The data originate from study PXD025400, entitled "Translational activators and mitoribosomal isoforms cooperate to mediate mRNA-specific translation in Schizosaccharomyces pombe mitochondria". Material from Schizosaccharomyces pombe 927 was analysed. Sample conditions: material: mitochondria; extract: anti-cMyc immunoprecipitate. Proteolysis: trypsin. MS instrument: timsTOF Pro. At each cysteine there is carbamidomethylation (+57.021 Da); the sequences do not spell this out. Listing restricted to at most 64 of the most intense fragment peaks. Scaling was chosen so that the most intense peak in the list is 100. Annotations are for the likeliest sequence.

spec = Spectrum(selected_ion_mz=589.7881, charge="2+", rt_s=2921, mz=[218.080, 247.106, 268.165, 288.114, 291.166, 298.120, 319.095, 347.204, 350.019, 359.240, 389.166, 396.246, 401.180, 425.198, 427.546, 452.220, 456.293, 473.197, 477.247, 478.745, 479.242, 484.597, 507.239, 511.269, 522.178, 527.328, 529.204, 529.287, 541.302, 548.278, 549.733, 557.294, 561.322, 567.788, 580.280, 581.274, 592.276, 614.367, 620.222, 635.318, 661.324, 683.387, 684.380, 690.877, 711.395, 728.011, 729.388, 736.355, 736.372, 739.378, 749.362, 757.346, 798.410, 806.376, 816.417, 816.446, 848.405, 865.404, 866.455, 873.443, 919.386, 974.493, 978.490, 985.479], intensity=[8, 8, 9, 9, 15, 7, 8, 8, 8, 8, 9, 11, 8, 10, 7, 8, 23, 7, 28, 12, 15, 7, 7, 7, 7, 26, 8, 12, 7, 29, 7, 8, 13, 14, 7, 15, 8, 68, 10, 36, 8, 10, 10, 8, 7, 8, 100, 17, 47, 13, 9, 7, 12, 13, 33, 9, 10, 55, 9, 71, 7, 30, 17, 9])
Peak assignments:
| m/z | ion |
|---|---|
| 291.17 | y3 |
| 389.17 | int ETSA |
| 425.20 | b4-H2O |
| 477.25 | y4 |
| 548.28 | y5 |
| 581.27 | p-NH3 2+ |
| 635.32 | y6 |
| 736.36 | y7 |
| 865.40 | y8 |
| 978.49 | y9 |
Hits:
#1 EAIETSAWSGK (confidence 0.99)
PTMs: none
Elemental formula: C51H79N13O19
Calculated monoisotopic mass: 1177.5615 Da
Explained intensity: 22%
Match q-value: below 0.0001
Organism: Schizosaccharomyces pombe
Order not fixed by the main ion series: E1-A2, S9-K11